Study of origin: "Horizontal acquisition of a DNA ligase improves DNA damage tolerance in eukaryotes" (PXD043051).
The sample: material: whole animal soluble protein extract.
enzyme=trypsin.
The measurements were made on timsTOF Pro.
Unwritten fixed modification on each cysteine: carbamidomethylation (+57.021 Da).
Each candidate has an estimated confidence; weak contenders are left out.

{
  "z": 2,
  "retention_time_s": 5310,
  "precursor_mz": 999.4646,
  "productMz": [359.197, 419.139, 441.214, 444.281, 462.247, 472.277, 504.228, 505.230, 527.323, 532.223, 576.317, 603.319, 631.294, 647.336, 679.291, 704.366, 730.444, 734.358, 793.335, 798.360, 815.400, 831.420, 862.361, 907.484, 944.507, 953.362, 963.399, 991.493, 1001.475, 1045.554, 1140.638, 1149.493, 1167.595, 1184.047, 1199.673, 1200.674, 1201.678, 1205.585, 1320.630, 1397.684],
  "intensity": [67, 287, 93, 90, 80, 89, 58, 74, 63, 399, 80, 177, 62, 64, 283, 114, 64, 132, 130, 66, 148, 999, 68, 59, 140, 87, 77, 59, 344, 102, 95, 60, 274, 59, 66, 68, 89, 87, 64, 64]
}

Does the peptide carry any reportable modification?
Yes, it is modified: cyclisation to pyroglutamate on the N-terminus.

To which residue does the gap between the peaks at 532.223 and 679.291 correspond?
The distance between the peaks is 147.068, which fits the residue mass of phenylalanine (F), 147.068.

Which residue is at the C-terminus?
Lysine, symbol K.

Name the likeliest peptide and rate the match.
(pyro)-QFCIFNCTLPSNASIDK
Conf.: confident, 99%
Not ruled out: -

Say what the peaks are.
b(3)	419.139
a(4)	504.228
b(4)	532.223
y(6)	647.336
b(5)	679.291
b(6)	793.335
y(8)	831.420
y(9)	944.507
b(7)	953.362
y(10)	1045.554
b(9)-18	1149.493
y(11)	1205.585

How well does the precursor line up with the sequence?
theoretical_mz=999.4584; error=+6.2 ppm.

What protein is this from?
AAA+ ATPase domain-containing protein (EDS130_LOCUS8074, A0A813XL64, Adineta ricciae), residues 2703 to 2719 (other genes whose proteins hold it: 8).

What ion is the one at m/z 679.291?
The signal at m/z 679.291 is annotated b(5): the first 5 residues (QFCIF), charge 1+.